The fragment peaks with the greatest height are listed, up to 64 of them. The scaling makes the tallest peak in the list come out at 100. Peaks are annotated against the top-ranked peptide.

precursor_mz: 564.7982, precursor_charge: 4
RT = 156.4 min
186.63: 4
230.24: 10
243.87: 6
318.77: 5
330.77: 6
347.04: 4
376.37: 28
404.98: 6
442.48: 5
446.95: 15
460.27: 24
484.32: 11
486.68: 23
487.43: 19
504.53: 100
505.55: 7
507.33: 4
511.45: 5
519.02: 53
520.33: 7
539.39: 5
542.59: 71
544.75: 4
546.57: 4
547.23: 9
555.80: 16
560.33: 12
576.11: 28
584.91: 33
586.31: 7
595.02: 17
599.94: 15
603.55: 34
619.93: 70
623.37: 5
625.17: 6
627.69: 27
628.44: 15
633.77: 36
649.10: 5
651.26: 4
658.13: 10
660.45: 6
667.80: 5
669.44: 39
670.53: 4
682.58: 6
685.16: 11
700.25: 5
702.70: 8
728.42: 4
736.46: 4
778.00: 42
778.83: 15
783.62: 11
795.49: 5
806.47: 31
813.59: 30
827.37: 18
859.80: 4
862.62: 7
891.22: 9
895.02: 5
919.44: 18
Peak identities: 376.37 y1 +K(tmt) | 504.53 y2 +Q | 603.55 y3 +V | 702.70 y4 +V | 619.93 y9^2+ | 669.44 y10^2+ +V | 783.62 y12^2+ +DL | 460.27 b2 +(tmt)-TE | 547.23 b3 +S | 806.47 b6 +GSD | 919.44 b7 +L | 778.00 b13^2+ | 827.37 y13^2+ or b14^2+ | 505.55 y2 isotope
Top candidate: (tmt)-TESGSDLVAEIANVVQK(tmt) with a calcium ion in place of two protons (+37.947 Da); the site is not settled
Conf.: 90%
Taxon: Mus musculus

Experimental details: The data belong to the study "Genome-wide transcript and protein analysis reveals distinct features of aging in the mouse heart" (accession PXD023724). Taxon: Mus musculus. Proteins were proteolysed with trypsin. The instrument in this experiment was Orbitrap Fusion; ions were fragmented by CID. The fragment scans are low resolution (about ±0.5 m/z).